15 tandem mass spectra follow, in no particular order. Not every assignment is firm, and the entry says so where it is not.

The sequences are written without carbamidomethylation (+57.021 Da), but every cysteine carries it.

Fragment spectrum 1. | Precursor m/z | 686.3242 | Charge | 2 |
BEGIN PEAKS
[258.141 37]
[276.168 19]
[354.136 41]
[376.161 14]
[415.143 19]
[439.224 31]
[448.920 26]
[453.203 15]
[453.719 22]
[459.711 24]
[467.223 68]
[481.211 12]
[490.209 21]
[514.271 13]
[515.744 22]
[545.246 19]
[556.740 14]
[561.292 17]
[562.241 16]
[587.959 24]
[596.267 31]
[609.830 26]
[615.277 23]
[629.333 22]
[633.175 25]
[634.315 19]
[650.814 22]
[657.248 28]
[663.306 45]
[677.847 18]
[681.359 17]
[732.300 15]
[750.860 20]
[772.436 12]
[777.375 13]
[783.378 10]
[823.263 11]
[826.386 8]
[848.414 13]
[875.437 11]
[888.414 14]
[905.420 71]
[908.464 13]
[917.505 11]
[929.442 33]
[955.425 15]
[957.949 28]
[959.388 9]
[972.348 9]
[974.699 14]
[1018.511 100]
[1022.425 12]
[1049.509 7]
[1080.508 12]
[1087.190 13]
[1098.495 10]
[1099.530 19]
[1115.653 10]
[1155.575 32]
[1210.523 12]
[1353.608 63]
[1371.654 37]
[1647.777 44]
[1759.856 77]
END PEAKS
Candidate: SEHLELTGDSQR 0.70
Fragment ions: 354.14 [b3] | 467.22 [b4] | 596.27 [b5] | 663.31 [y6] | 888.41 [y8-NH3] | 905.42 [y8] | 1018.51 [y9] | 1155.58 [y10] | 1371.65 [p]

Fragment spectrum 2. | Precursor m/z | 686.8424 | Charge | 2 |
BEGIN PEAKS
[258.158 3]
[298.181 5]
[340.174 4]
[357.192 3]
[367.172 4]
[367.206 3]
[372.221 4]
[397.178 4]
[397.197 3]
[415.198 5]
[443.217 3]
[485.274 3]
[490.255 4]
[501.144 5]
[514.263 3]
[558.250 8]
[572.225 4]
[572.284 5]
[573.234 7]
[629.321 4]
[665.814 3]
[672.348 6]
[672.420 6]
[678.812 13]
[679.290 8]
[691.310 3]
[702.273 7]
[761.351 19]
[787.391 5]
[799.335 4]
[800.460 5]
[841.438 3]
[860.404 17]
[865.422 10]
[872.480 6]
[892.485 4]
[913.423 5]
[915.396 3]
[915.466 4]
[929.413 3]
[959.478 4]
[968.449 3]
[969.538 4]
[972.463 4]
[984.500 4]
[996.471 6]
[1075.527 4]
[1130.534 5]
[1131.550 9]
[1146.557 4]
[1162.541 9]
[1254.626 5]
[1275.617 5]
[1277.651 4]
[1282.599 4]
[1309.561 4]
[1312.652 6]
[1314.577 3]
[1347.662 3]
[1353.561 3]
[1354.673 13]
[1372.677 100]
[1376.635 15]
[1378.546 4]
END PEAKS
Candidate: PLSCDEPILSNK 0.85
Mods: only the fixed ones; Calculated monoisotopic mass: 1371.6704 Da; Explained intensity: 35%
Fragment ions: 298.18 [b3] | 573.23 [b5] | 629.32 [y11-H2O++] | 702.27 [b6] | 799.34 [b7] | 800.46 [y7] | 915.47 [y8] | 1075.53 [y9] | 1162.54 [y10] | 1275.62 [y11] | 1372.68 [p]

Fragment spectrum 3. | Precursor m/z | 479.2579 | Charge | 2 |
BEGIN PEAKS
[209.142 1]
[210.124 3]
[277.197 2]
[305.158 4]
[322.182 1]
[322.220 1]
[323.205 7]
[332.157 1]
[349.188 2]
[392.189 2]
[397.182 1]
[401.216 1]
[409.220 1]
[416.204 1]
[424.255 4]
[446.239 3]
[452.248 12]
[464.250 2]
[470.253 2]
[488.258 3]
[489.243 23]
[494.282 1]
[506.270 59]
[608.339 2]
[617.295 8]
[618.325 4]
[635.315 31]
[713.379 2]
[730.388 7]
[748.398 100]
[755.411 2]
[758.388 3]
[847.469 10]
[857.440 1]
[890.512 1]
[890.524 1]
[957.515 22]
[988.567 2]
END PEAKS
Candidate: unidentified

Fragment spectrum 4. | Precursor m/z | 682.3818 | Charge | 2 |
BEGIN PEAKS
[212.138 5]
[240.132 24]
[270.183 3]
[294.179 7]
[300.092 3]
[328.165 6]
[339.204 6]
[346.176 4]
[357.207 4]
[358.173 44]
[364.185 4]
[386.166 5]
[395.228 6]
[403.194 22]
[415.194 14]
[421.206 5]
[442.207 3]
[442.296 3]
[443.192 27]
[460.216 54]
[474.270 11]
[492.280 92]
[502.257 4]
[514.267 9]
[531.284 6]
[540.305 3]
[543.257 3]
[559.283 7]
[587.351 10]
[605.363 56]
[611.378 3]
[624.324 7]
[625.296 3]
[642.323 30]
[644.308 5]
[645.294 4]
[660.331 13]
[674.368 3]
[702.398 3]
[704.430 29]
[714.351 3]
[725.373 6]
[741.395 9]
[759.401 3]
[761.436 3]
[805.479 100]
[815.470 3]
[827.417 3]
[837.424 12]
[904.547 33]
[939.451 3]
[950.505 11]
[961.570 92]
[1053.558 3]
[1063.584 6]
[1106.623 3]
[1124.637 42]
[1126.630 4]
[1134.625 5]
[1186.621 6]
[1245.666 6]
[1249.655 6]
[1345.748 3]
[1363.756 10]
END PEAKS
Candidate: (+26)-VNYGVTVLPTFK 0.85
Mods: an acetaldehyde adduct on the N-terminus; Calculated monoisotopic mass: 1362.7547 Da; Explained intensity: 77%
Fragment ions: 212.14 [a2] | 240.13 [b2] | 294.18 [y2] | 328.17 [int. PTF-H2O] | 346.18 [int. PTF] | 386.17 [b3-NH3] | 395.23 [y3] | 403.19 [b3] | 421.21 [int. YGVT] | 442.21 [b4-H2O] | 443.19 [b4-NH3] | 460.22 [b4] | 474.27 [y4-H2O] | 492.28 [y4] | 559.28 [b5] | 587.35 [y5-H2O] | 605.36 [y5] | 642.32 [b6-H2O] | 660.33 [b6] | 704.43 [y6] | 741.40 [b7-H2O] | 759.40 [b7] | 805.48 [y7] | 904.55 [y8] | 961.57 [y9] | 1053.56 [b10-NH3] | 1106.62 [y10-H2O] | 1124.64 [y10] | 1363.76 [p]

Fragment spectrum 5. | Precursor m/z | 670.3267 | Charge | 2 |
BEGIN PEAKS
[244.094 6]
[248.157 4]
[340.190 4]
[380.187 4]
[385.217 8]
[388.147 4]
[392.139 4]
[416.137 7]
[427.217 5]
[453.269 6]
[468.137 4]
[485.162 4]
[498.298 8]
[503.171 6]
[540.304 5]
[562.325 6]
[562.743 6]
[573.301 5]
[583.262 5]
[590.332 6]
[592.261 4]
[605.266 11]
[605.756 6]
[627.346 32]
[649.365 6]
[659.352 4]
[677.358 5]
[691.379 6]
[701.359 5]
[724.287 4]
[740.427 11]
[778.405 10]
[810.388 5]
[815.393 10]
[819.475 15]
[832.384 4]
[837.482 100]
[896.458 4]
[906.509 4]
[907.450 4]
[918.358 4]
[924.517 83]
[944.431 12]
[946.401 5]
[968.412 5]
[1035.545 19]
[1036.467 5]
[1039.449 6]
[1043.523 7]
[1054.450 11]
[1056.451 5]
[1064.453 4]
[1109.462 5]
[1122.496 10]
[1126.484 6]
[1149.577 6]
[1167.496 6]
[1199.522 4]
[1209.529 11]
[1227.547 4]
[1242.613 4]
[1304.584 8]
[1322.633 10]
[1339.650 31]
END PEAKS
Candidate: GDN(deam)QSPIELHTK 0.80
Fragment ions: 244.09 [int. N(deam)Q] | 248.16 [y2] | 385.22 [y3] | 388.15 [a4] | 416.14 [b4] | 427.22 [int. SPIE] | 453.27 [int. PIEL] | 485.16 [b5-H2O] | 498.30 [y4] | 503.17 [b5] | 627.35 [y5] | 691.38 [int. PIELHT] | 740.43 [y6] | 819.48 [y7-H2O] | 837.48 [y7] | 906.51 [y8-H2O] | 924.52 [y8] | 1035.55 [y9-NH3] | 1149.58 [y10-H2O] | 1339.65 [p]

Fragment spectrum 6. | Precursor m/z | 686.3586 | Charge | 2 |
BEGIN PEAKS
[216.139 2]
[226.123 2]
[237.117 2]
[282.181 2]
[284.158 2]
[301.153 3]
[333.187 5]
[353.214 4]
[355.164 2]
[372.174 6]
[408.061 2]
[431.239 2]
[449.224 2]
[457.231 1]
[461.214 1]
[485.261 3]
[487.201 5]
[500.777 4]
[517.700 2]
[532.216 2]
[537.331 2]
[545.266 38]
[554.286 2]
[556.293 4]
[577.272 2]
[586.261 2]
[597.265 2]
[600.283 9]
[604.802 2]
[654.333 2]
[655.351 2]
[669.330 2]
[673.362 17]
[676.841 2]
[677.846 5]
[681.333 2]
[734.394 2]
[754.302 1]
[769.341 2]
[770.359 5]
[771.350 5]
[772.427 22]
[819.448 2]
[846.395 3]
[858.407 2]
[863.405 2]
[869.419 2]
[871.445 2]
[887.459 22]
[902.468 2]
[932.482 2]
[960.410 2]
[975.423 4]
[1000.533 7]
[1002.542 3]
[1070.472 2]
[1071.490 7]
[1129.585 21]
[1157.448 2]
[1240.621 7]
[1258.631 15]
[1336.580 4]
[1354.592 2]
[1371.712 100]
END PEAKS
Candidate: IEELDVKPDGTR 0.99
Mods: none; Calculated monoisotopic mass: 1370.7042 Da; Explained intensity: 74%
Fragment ions: 333.19 [y3] | 372.17 [b3] | 457.23 [int. ELDV] | 485.26 [b4] | 487.20 [int. EELD] | 500.78 [y9++] | 545.27 [y5] | 556.29 [y10-H2O++] | 600.28 [b5] | 655.35 [y6-H2O] | 673.36 [y6] | 677.85 [p-NH3++] | 681.33 [b6-H2O] | 772.43 [y7] | 887.46 [y8] | 1000.53 [y9] | 1129.59 [y10] | 1240.62 [y11-H2O] | 1258.63 [y11] | 1371.71 [p]

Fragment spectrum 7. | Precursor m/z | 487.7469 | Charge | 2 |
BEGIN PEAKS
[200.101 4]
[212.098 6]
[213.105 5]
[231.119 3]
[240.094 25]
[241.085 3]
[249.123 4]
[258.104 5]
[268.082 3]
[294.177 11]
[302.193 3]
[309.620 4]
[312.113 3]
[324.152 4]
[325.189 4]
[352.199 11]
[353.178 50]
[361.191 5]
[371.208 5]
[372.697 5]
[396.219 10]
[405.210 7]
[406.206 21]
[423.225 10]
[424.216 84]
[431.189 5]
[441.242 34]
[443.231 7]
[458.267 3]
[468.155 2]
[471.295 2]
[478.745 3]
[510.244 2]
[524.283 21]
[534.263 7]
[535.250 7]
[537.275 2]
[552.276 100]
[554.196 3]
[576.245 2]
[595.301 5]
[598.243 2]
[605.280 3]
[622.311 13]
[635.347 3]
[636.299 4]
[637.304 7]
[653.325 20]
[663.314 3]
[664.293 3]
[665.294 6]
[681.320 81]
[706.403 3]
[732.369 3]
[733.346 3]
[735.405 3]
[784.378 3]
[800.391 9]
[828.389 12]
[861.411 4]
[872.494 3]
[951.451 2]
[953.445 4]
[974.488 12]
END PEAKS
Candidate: QE(-h2o)IAQEFK 0.85
Mods: dehydration on E2; Calculated monoisotopic mass: 973.4869 Da; Explained intensity: 74%
Fragment ions: 200.10 [int. AQ] | 240.09 [b2] | 294.18 [y2] | 325.19 [a3] | 353.18 [b3] | 396.22 [a4] | 405.21 [y3-H2O] | 406.21 [b4-H2O] | 423.23 [y3] | 424.22 [b4] | 478.75 [p-H2O++] | 524.28 [a5] | 534.26 [b5-H2O] | 535.25 [b5-NH3] | 552.28 [b5] | 622.31 [y5] | 653.33 [a6] | 663.31 [b6-H2O] | 664.29 [b6-NH3] | 681.32 [b6] | 735.41 [y6] | 800.39 [a7] | 828.39 [b7] | 974.49 [p]

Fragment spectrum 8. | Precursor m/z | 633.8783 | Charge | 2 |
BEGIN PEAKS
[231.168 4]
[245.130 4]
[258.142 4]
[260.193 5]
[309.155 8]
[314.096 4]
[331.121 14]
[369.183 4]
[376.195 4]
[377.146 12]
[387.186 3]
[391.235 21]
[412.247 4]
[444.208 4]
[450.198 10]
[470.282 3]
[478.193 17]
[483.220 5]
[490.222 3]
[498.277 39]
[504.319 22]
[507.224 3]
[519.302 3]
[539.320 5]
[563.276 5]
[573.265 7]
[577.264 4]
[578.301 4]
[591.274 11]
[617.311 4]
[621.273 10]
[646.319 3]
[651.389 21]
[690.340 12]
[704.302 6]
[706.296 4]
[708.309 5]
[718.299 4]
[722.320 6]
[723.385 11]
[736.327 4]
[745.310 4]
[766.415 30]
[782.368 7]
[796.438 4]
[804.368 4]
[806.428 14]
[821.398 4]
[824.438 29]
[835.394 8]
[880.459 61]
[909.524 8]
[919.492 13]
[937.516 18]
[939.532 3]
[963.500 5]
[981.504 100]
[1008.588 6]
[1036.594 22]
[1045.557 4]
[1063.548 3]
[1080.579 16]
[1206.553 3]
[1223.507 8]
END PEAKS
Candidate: RNAGVPQTLVVI 0.80
Fragment ions: 231.17 [y2] | 470.28 [a5] | 498.28 [b5] | 539.32 [int. PQTLV] | 578.30 [b6-NH3] | 723.39 [b7] | 796.44 [a8] | 806.43 [b8-H2O] | 824.44 [b8] | 909.52 [a9] | 937.52 [b9] | 1008.59 [a10] | 1036.59 [b10]

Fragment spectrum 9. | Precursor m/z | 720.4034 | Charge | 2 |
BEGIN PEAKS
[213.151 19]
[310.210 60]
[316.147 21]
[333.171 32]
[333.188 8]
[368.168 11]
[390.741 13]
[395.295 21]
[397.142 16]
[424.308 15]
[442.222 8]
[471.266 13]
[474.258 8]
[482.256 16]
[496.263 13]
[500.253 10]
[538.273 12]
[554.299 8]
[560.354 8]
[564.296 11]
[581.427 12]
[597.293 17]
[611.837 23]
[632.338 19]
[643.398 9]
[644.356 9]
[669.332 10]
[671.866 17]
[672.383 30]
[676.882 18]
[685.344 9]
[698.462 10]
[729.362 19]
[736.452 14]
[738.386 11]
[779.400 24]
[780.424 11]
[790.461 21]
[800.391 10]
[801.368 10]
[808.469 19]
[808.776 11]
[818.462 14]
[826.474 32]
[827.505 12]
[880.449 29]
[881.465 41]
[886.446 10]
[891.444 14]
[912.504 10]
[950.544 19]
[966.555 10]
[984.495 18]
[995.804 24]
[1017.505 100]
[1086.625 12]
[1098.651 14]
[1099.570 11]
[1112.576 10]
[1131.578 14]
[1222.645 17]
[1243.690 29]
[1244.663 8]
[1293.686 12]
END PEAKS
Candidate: PVLIHTFWIDAK 0.99
Mods: none; Calculated monoisotopic mass: 1438.7973 Da; Explained intensity: 41%
Fragment ions: 310.21 [b3] | 316.15 [y3-NH3] | 333.17 [y3] | 500.25 [y8-H2O++] | 560.35 [b5] | 611.84 [b10++] | 632.34 [y5] | 643.40 [b6-H2O] | 671.87 [y11++] | 779.40 [y6] | 790.46 [b7-H2O] | 808.47 [b7] | 880.45 [y7] | 1017.51 [y8] | 1112.58 [y9-H2O] | 1222.65 [b10] | 1243.69 [y10] | 1293.69 [b11]

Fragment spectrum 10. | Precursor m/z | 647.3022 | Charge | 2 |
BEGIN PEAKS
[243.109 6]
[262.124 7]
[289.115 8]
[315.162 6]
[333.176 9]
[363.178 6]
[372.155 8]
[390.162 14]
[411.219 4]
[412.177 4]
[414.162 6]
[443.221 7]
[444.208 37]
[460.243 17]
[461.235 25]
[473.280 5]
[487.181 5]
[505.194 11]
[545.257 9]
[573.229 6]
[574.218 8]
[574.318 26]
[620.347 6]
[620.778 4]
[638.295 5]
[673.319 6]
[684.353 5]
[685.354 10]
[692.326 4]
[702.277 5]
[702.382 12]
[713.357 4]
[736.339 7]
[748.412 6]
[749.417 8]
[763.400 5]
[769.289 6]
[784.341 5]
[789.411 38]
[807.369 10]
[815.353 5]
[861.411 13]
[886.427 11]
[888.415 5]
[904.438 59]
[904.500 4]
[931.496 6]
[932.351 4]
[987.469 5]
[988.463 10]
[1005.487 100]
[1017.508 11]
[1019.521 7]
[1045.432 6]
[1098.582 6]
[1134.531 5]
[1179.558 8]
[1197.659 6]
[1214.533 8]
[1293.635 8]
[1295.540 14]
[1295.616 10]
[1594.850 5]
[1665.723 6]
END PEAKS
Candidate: (+26)-DFTDSQLQEGK 0.90
Mods: an acetaldehyde adduct on the N-terminus; Calculated monoisotopic mass: 1292.5885 Da; Explained intensity: 61%
Fragment ions: 289.12 [b2] | 315.16 [y3-H2O] | 333.18 [y3] | 372.16 [b3-H2O] | 390.16 [b3] | 443.22 [y4-H2O] | 444.21 [y4-NH3] | 461.24 [y4] | 487.18 [b4-H2O] | 505.19 [b4] | 574.22 [b5-H2O] | 574.32 [y5] | 638.30 [p-H2O++] | 685.35 [y6-NH3] | 702.28 [b6-H2O] | 702.38 [y6] | 789.41 [y7] | 815.35 [b7-H2O] | 886.43 [y8-H2O] | 904.44 [y8] | 987.47 [y9-H2O] | 988.46 [y9-NH3] | 1005.49 [y9] | 1134.53 [y10-H2O]

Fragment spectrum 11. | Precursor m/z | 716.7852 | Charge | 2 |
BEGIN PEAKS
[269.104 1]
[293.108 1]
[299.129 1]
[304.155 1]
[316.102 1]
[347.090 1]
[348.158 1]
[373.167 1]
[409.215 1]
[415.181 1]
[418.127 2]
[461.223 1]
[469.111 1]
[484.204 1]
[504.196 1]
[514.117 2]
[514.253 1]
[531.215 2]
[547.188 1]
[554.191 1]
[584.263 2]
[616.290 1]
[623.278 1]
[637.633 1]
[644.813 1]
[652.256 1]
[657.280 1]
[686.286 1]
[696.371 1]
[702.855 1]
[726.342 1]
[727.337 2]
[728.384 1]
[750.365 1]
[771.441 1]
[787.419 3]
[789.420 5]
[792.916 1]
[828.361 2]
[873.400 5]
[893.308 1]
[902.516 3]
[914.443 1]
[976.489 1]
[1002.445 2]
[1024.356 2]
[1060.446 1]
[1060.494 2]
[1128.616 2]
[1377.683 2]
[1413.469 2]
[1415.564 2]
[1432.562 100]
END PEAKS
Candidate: M(ox)ED(-h2o)GEFWMSFR 0.20; or M(ox)E(-h2o)DGEFWMSFR 0.20
Fragment ions (best match): 409.22 [y3] | 726.34 [y5] | 873.40 [y6] | 893.31 [b7] | 1002.45 [y7] | 1024.36 [b8] | 1432.56 [p]

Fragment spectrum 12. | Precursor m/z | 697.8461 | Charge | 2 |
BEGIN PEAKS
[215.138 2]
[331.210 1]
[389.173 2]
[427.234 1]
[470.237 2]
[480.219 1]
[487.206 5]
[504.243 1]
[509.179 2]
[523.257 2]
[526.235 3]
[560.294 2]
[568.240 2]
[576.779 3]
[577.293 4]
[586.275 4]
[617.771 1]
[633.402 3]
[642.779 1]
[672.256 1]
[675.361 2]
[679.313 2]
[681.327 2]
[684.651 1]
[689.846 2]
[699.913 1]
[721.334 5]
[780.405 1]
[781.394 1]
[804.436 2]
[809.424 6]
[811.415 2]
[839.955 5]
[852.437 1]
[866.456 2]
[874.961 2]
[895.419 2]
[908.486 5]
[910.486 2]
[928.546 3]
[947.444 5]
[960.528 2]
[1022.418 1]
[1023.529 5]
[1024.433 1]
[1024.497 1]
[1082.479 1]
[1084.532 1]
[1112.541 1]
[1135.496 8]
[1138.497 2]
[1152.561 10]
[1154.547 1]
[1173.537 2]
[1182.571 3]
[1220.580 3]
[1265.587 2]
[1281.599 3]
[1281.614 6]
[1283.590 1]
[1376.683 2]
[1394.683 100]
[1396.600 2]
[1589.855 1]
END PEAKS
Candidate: no peptide assigned

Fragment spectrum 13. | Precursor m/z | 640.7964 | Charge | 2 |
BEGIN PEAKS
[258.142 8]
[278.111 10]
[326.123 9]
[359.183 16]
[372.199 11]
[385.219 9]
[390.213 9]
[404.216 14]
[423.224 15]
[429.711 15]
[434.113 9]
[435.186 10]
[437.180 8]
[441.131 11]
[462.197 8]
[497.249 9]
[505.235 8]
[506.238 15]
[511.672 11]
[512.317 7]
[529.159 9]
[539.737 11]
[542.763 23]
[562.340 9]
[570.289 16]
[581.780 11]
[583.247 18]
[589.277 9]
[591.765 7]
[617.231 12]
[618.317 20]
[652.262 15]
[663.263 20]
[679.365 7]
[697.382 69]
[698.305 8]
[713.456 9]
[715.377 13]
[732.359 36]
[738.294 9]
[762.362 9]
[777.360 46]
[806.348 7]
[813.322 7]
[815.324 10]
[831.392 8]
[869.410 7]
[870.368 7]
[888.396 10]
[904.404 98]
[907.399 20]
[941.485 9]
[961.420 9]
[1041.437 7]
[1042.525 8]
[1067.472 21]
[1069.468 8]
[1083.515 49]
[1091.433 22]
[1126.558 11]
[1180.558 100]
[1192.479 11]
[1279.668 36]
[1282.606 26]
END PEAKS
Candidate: VNYGN(deam)NIDSQR 0.95
Mods: deamidation on N5; Calculated monoisotopic mass: 1279.5793 Da; Explained intensity: 20%
Fragment ions: 372.20 [y3-H2O] | 390.21 [y3] | 505.24 [y4] | 618.32 [y5] | 663.26 [b6] | 732.36 [y6] | 904.40 [y8] | 1067.47 [y9]

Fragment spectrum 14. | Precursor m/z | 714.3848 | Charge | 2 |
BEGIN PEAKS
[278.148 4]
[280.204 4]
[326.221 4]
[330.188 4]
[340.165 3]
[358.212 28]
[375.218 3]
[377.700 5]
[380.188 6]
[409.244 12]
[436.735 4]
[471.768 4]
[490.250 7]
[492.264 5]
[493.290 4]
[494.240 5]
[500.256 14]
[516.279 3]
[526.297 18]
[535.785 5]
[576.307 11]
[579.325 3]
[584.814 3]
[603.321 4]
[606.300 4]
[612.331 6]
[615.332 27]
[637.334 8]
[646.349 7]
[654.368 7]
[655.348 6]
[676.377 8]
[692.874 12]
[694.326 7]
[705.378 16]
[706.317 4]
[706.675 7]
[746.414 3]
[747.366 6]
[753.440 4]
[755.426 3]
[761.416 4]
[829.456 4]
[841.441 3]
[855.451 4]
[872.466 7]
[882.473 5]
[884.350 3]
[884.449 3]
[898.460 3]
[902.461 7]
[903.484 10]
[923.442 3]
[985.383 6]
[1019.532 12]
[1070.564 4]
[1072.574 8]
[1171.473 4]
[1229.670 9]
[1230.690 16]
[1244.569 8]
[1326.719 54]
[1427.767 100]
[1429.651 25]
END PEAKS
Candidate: TPPIHEVQPAPNK 0.99
Mods: none; Calculated monoisotopic mass: 1426.7569 Da; Explained intensity: 55%
Fragment ions: 278.15 [b3-H2O] | 358.21 [y3] | 409.24 [b4] | 494.24 [int. HEVQ] | 526.30 [y5] | 535.79 [b10++] | 615.33 [y11++] | 637.33 [y6-NH3] | 654.37 [y6] | 655.35 [y12-NH3++] | 705.38 [p-H2O++] | 753.44 [y7] | 882.47 [y8] | 884.45 [b8-H2O] | 902.46 [b8] | 1019.53 [y9] | 1070.56 [b10] | 1229.67 [y11] | 1326.72 [y12] | 1427.77 [p]

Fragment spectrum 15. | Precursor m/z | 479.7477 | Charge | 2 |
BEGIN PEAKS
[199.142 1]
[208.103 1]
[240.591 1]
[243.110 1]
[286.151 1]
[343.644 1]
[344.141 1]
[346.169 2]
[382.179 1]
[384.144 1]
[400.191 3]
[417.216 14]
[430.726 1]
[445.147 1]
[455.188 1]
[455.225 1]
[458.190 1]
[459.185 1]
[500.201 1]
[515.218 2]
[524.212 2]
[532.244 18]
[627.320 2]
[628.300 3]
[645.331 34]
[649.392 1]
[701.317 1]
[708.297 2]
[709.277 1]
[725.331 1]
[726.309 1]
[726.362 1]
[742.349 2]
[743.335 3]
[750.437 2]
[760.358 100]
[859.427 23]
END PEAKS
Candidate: VVDLDNQR 0.99
Mods: none; Calculated monoisotopic mass: 957.4880 Da; Explained intensity: 89%
Fragment ions: 199.14 [b2] | 243.11 [int. NQ] | 286.15 [y2-NH3] | 344.14 [int. DLD] | 400.19 [y3-NH3] | 417.22 [y3] | 458.19 [int. DLDN] | 515.22 [y4-NH3] | 532.24 [y4] | 627.32 [y5-H2O] | 628.30 [y5-NH3] | 645.33 [y5] | 742.35 [y6-H2O] | 743.34 [y6-NH3] | 760.36 [y6] | 859.43 [y7]

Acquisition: Sample from Mus musculus. Proteins were proteolysed with trypsin. The peptides were measured on timsTOF Pro. Charge deconvolution was applied to those fragments whose charge was readable.